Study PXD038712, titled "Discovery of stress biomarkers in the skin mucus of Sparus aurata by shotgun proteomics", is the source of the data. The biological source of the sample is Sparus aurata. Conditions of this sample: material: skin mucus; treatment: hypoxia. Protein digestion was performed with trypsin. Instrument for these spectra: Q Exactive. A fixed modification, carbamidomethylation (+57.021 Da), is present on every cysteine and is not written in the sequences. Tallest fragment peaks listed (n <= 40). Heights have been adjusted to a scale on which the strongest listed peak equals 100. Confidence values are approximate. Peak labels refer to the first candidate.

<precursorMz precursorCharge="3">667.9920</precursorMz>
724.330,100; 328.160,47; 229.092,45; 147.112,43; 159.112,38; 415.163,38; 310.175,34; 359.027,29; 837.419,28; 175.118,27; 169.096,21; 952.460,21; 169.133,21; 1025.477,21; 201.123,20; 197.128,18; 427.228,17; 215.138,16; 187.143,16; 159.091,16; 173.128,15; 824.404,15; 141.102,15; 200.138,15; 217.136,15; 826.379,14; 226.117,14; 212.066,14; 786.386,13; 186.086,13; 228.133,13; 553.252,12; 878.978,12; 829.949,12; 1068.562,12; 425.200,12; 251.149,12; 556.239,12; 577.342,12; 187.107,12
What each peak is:
y1 +K	147.112
y2 +Y	310.175
y3 +D	425.200
y4 +M	556.239
y6 +PA	724.330
y7 +L	837.419
y9 +GM	1025.477
b2 +NN	229.092
b3 +V	328.160
b4 +V	427.228
b2-NH3	212.066
PA-CO internal	141.102
PA internal	169.096
QG internal	186.086
PAMD internal	415.163
Possible sequences: {"NNVVFFQQGMLPAMDYK": 0.99}
Modified residues: none
Formula: C91H136N22O25S2
Calculated monoisotopic mass: 2000.9488 Da
Bonds covered: 10 of 16
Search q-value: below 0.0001
From protein: UDP-N-acetylhexosamine pyrophosphorylase (UAP1, A0A671W0J6)
Location: 190-206
Organism: Sparus aurata
Precursor neutral mass: 2000.954 Da
Residues the ladder does not order: F5-Q8, G9-M10, P12-A13